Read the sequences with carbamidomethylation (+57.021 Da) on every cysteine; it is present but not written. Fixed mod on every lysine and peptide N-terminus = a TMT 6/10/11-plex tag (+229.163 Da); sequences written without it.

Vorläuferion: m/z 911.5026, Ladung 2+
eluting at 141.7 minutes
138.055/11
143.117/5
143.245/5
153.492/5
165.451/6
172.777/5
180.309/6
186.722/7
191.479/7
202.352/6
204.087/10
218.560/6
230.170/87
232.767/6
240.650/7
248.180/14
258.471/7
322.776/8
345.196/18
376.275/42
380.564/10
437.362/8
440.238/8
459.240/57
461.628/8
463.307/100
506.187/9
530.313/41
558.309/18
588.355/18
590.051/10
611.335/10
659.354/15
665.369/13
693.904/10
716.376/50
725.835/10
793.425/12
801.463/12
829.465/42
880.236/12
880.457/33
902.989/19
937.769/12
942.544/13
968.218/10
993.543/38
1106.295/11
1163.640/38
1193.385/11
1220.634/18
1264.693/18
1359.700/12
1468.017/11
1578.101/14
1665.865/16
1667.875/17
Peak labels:
  463.307 y_2
  230.170 tag ion
  459.240 b_2
  716.376 b_5
  376.275 y_1
  829.465 b_6
  530.313 a_3
  993.543 y_7
  1163.640 y_9
  880.457 y_6
  902.989 precursor-NH3++
  345.196 b_1
  1264.693 y_10
  558.309 b_3
  659.354 b_4
  942.544 b_7
  665.369 y_4
  1359.700 b_11
  793.425 y_5
  801.463 a_6
Leading candidate: DNVTGLLSQSDSK
Confidence in the match: almost certain
Next best: none
Elemental formula: C71[13C]8H134N18[15N]2O28 | Cleavages seen: 11 of 12 | Taxon: Homo sapiens | Measured neutral mass: 1820.991 Da | Cleavage: one end was not made by the enzyme | Stretches of unproven order: S10-D11

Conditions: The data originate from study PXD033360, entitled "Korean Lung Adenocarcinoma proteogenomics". The sample is from Homo sapiens. Experimental condition: material: lung tissue; clinical group: never-smoker lung adenocarcinoma without EGFR or ALK alteration; extract: tryptic peptides, high-pH reversed-phase fraction, global proteome; fraction: 15. Digestion enzyme: trypsin. The fragmentation method was HCD, and the measurements were made on Q Exactive.